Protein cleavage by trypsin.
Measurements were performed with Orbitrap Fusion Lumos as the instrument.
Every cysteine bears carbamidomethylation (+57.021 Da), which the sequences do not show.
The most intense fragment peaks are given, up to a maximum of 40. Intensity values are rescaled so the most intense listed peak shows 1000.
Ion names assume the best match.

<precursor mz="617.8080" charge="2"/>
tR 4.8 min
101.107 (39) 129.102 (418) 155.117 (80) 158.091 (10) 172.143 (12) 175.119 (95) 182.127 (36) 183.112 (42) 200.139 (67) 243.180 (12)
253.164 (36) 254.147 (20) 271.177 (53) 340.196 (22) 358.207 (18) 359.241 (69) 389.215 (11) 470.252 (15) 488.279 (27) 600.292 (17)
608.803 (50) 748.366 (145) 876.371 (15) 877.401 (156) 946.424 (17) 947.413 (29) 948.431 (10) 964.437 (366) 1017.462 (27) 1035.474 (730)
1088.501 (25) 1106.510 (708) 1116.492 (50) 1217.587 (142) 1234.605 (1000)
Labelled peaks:
m/z 175.12: y1
m/z 359.24: y3
m/z 488.28: y4
m/z 748.37: y6
m/z 877.40: y7
m/z 964.44: y8
m/z 1035.47: y9
m/z 1106.51: y10
m/z 200.14: b2
m/z 271.18: b3
m/z 358.21: b4
m/z 876.37: b8
m/z 947.41: b9
m/z 158.09: y1-NH3
m/z 946.42: y8-H2O
m/z 1017.46: y9-H2O
m/z 1088.50: y10-H2O
m/z 182.13: b2-H2O
m/z 183.11: b2-NH3
m/z 253.16: b3-H2O
m/z 254.15: b3-NH3
m/z 340.20: b4-H2O
m/z 101.11: a1
m/z 172.14: a2
m/z 243.18: a3
m/z 608.80: p-H2O++
m/z 1234.61: p
Potential peptides:
- KAASEEMEALR - 0.99
PTMs: none | Formula: C50H87N15O19S | Calculated mass: 1233.6023 Da | Precursor mass error: -0.7 ppm | Bond coverage: 9 of 10 | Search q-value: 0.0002 | Order not fixed by the main ion series: E6-M7